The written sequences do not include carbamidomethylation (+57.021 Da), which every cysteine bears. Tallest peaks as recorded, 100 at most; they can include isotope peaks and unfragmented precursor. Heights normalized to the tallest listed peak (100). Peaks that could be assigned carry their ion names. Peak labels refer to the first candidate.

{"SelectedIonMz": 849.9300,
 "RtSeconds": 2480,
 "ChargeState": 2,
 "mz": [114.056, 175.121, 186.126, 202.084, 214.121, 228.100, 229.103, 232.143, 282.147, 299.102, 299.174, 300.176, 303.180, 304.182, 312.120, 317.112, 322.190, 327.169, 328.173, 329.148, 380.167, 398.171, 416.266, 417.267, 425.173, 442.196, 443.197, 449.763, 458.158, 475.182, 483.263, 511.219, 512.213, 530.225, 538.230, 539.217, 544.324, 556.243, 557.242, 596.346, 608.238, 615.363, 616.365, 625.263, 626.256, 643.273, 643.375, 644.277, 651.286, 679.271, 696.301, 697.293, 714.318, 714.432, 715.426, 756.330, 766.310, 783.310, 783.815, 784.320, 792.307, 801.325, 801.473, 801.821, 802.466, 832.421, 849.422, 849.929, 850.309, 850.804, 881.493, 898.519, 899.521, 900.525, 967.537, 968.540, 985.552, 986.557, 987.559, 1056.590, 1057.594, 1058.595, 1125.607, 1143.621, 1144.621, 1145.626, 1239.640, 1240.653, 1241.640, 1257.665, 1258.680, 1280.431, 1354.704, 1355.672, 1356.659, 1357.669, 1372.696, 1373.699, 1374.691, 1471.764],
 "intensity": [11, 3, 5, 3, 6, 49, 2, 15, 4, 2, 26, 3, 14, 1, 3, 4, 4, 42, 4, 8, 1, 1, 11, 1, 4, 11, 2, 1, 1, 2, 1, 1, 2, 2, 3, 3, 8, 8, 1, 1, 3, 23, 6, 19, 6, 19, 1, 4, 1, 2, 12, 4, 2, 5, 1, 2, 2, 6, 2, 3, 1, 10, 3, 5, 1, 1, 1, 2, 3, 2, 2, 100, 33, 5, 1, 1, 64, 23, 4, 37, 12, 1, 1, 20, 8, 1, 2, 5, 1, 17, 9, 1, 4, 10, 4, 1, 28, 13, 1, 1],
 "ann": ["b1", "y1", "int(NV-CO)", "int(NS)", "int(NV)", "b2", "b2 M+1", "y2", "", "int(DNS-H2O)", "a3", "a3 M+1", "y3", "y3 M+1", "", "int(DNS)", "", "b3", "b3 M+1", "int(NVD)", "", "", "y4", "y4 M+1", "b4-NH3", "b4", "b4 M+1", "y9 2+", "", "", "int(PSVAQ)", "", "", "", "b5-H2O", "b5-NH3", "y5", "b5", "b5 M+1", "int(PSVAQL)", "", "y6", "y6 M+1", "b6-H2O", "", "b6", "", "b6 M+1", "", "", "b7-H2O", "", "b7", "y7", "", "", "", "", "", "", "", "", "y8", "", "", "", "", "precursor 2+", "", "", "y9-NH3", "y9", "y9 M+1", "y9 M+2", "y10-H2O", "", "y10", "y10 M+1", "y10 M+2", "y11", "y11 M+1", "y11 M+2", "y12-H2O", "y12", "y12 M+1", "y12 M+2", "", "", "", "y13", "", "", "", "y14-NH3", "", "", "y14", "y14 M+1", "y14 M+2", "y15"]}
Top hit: (+42.01)-ANVDNSASPSVAQLAGR, near certain, 99%
Modifications: acetylation on the N-terminus | Formula: C69H115N23O27 | Explained intensity: 87% | Cleavages seen: 16 of 16 | Neutral mass: 1697.845 Da | Order not shown by the fragments: none

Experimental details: Organism: Homo sapiens. Precursors were fragmented using HCD.